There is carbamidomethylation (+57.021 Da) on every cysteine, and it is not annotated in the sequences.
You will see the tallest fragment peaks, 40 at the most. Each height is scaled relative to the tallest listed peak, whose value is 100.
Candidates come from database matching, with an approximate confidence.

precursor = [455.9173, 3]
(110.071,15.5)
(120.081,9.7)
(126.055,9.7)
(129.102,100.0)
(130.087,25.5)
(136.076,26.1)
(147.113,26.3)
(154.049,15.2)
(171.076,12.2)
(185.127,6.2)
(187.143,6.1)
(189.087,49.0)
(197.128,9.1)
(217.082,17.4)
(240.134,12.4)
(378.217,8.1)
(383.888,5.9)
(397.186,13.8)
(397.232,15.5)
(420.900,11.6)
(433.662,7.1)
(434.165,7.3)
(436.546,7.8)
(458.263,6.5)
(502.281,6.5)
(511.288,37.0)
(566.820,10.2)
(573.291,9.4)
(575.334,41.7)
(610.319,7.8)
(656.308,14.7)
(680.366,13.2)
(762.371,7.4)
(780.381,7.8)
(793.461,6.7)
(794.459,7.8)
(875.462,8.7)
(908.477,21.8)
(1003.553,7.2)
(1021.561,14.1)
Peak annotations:
* 147.11 = y1 +K
* 680.37 = y5
* 793.46 = y6 +L
* 397.23 = y6^2+
* 908.48 = y7 +D
* 1021.56 = y8 +L
* 511.29 = y8^2+
* 575.33 = y9^2+ +K
* 217.08 = b2 +SE
* 458.26 = b4 +KL
* 573.29 = b5 +D
* 610.32 = b10^2+
* 129.10 = y1-H2O
* 130.09 = y1-NH3
* 1003.55 = y8-H2O
* 502.28 = y8-H2O^2+
* 566.82 = y9-NH3^2+
* 189.09 = a2
* 120.08 = imm F
Call: SEKLDLTRFEK (99%)
PTMs: none
Monoisotopic mass: 1364.7300 Da
Mass error: +0.1 ppm
Intensity explained: 66%
Cleavages seen: 6 of 10
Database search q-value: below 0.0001
Protein match: Amidohydrolase (BATR1942_02220, A0ABN3Z6H7)
Species: Bacillus atrophaeus
Order not shown by the fragments: S1-E2, T7-E10

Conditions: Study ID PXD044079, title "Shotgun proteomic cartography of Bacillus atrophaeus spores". Taxonomy: Bacillus atrophaeus ATCC 9372. Sample conditions: strain: ATCC 9372; material: spores; extract: SDS-PAGE single band, trypsin digest. The digesting enzyme was trypsin. These spectra were measured on Q Exactive HF.